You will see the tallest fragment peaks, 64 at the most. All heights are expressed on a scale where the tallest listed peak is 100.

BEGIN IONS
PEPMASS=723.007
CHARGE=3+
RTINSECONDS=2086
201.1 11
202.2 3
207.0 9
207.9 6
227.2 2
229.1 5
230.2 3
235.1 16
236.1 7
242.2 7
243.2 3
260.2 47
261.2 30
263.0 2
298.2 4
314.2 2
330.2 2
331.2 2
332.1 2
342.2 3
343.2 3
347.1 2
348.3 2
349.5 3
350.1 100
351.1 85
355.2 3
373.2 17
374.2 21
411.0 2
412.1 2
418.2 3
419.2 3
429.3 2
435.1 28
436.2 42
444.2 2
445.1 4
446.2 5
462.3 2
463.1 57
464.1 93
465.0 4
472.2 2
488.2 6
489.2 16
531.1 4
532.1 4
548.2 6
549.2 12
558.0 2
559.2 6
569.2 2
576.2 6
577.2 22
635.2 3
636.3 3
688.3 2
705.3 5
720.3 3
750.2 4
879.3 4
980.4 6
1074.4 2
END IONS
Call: YALDGAEPAEGITEDSSNTVK
Estimated confidence: 90%
Chemical formula: C91H143N23O38
Calculated monoisotopic mass: 2165.9964 Da
Share of listed intensity explained: 19%
Cleavages seen: 9 of 20
Source protein: Phosphate-binding protein PstS (pstS, P46338)
Protein positions: 180-200
Species: Bacillus subtilis
Order taken from the database: Y1-A2, L3-D4, G5-E7, P8-G11, S17-K21
Matched peaks: y5 = 548.2, y6 = 635.2, y7 = 750.2, y8 = 879.3, y9 = 980.4, b2 = 235.1, b4 = 463.1, b7 = 720.3, b11 = 1074.4, y2-NH3 = 229.1, b4-H2O = 445.1, a2 = 207.0, a4 = 435.1

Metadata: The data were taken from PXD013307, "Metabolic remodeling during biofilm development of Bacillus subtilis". The sample derives from Bacillus subtilis subsp. subtilis NCIB 3610 = ATCC 6051 = DSM 10. Sample conditions: strain: NCIB 3610; material: pellicle biofilm cells; time: 28 h. Digestion was done with trypsin. Fragmentation by HCD. Fragment masses are of low resolution, good to about 0.5 m/z.